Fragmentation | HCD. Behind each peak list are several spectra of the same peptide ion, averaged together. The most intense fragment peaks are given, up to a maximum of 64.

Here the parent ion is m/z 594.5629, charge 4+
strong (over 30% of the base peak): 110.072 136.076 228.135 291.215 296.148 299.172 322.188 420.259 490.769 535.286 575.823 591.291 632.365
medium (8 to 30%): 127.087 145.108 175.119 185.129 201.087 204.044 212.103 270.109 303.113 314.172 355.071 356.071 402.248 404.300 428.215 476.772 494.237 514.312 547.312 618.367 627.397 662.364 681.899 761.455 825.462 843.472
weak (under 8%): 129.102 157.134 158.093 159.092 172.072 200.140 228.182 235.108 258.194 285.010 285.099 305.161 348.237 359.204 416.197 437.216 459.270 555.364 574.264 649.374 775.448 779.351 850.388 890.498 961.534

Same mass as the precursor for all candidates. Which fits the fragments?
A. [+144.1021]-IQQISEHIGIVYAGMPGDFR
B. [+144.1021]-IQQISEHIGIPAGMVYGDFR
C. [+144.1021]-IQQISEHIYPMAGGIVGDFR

A, which is [+144.1021]-IQQISEHIGIVYAGMPGDFR.

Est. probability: 0.99
Peak assignments:
110.072  immonium H
136.076  immonium Y
145.108  intact tag
158.093  y1-NH3
175.119  y1
235.108  int YA
258.194  b1
270.109  int PGD
296.148  y5++
305.161  y2-NH3
322.188  y2
437.216  y3
490.769  b7++
494.237  y4
514.312  b3
547.312  b8++
574.264  y5-NH3
575.823  b9++
591.291  y5
627.397  b4
632.365  b10++
681.899  b11++
779.351  y7
825.462  b6-H2O
843.472  b6
850.388  y8